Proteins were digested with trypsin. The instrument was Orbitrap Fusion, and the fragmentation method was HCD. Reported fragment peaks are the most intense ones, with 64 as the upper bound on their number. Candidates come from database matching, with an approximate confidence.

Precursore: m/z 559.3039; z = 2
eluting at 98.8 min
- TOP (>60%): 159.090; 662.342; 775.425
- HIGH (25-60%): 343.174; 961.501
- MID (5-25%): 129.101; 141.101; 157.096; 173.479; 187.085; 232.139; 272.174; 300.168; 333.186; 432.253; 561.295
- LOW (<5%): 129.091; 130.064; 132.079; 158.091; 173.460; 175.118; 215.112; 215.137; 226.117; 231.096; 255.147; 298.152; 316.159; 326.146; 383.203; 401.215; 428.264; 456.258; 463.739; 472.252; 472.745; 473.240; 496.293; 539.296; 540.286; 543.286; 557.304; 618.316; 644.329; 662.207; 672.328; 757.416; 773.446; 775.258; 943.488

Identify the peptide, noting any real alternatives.
(+43.01)-LWITEVTGR, very likely, 85% / something else, long shot, 15%

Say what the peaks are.
a(1)+ at 129.101; b(1)+ at 157.096; y(1)-NH3+ at 158.091; immonium W at 159.090; y(1)+ at 175.118; y(2)-NH3+ at 215.112; internal IT at 215.137; internal TE at 231.096; y(2)+ at 232.139; internal WI-CO at 272.174; internal WI at 300.168; y(3)-NH3+ at 316.159; y(3)+ at 333.186; b(2)+ at 343.174; internal WIT-H2O at 383.203; internal WIT at 401.215; a(3)+ at 428.264; y(4)+ at 432.253; b(3)+ at 456.258; y(8)-H2O++ at 472.252; y(8)-NH3++ at 472.745; b(4)-H2O+ at 539.296; y(5)-H2O+ at 543.286; b(4)+ at 557.304; y(5)+ at 561.295; y(6)-H2O+ at 644.329; y(6)+ at 662.342; y(7)-H2O+ at 757.416; y(7)+ at 775.425; b(8)+ at 943.488; y(8)+ at 961.501

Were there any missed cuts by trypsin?
None.

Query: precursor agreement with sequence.
Error +0.4 ppm vs. calculated m/z 559.3037.

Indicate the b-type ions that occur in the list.
b1, b2, b3, b4 and b8.